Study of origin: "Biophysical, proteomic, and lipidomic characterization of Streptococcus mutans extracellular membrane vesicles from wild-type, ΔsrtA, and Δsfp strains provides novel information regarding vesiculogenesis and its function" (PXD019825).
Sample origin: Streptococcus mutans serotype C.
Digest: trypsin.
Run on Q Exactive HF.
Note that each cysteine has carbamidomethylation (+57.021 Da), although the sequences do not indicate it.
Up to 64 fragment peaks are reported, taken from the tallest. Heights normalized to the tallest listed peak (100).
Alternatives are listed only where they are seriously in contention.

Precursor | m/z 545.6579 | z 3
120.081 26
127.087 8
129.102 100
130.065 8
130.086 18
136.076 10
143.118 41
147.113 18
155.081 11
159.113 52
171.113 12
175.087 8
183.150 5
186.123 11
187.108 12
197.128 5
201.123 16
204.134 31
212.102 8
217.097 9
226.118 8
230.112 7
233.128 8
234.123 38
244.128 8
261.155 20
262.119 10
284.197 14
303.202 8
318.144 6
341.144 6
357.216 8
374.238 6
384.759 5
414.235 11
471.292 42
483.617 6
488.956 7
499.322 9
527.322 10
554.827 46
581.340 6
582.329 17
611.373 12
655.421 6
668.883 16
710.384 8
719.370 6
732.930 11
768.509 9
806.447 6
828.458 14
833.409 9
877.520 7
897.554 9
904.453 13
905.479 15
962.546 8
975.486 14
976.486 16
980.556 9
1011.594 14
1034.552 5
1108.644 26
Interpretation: GLKDLPNELRPVVGK, confident
Chemical formula: C73H127N21O21
Theoretical neutral mass: 1633.9515 Da
Error: +0.2 ppm
Matched intensity: 48%
Bonds covered: 12 of 14
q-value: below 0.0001
Neutral mass: 1633.952 Da
Order taken from the database: G1-L2, P11-V12
Fragment assignments: 147.113 -> y1, 204.134 -> y2, 303.202 -> y3, 499.322 -> y5, 655.421 -> y6, 768.509 -> y7, 384.759 -> y7++, 897.554 -> y8, 1011.594 -> y9, 1108.644 -> y10, 554.827 -> y10++, 611.373 -> y11++, 668.883 -> y12++, 732.930 -> y13++, 488.956 -> y13+++, 171.113 -> b2, 414.235 -> b4, 527.322 -> b5, 129.102 -> y1-H2O, 130.086 -> y1-NH3, 186.123 -> y2-H2O, 187.108 -> y2-NH3, 143.118 -> a2, 341.144 -> internal-PNE, 357.216 -> internal-LKD
Probably co-isolated: SVGPYSTITQQPLGGK (3+, m/z 544.96): 244.128 -> b3, 261.155 -> y3, 374.238 -> y4, 471.292 -> y5, 828.458 -> y8